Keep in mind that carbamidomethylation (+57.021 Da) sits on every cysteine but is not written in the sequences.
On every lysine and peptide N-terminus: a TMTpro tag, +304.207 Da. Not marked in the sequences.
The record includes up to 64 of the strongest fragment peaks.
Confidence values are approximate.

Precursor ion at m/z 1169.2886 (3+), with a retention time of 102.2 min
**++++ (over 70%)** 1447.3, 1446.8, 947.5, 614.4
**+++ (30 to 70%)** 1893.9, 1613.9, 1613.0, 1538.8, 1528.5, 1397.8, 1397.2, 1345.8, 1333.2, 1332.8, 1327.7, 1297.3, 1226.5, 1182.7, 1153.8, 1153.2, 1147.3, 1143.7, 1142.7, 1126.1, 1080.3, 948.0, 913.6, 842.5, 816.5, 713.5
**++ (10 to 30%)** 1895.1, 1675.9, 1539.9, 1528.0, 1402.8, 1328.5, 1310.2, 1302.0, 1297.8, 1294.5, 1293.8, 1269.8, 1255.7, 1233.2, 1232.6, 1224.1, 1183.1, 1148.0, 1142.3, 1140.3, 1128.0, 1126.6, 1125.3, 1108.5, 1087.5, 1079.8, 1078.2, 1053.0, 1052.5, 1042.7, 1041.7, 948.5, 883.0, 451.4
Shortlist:
  LFNHPESPTPNPEEPLFLTQAEVYK (prob. 0.99)
Molecular formula: C150[13C]14H247N33[15N]4O47 | Calculated monoisotopic mass: 3504.8426 Da | Precursor mass error: +0.4 ppm | Observed mass: 3504.844 Da
Fragment matches:
614.4: y2
947.5: b14++
1446.8: b23++
842.5: y4
1893.9: b14
1528.5: b24++
1613.0: y11
913.6: y5 or b5
1142.7: y7
1538.8: b11
1332.8: b21++
1126.1: b17++
1327.7: b9
1397.2: b22++
1297.3: y20++ or b20++
816.5: b4
713.5: y3
1143.7: y7 iso1
1345.8: y21++
1182.7: b18++
1613.9: y11 iso1
451.4: y1
1053.0: b16++
1255.7: y8
883.0: b13++
1042.7: b6
1041.7: y6 or y15++
1402.8: y9
1895.1: b14 iso1
1328.5: b9 iso1
1539.9: b11 iso1
1232.6: y19++

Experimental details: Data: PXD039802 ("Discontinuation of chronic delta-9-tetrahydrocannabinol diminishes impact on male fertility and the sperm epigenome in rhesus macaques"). Origin (species): Macaca mulatta. Adult male rhesus macaques consumed daily THC edibles with stepwise dose increases, then stopped THC; each animal served as its own control. Seminal fluid was sampled before THC, at moderate and heavy THC doses, and after discontinuation, and compared by TMT quantitative proteomics. Experimental condition: run type: fraction series; material: seminal fluid; mixed conditions: pre-THC, moderate THC, heavy THC and post-discontinuation samples plus pooled reference. Proteolysis: trypsin. Mass spectrometer: Orbitrap Fusion. Low-resolution MS/MS; allow 0.5 m/z on fragment masses.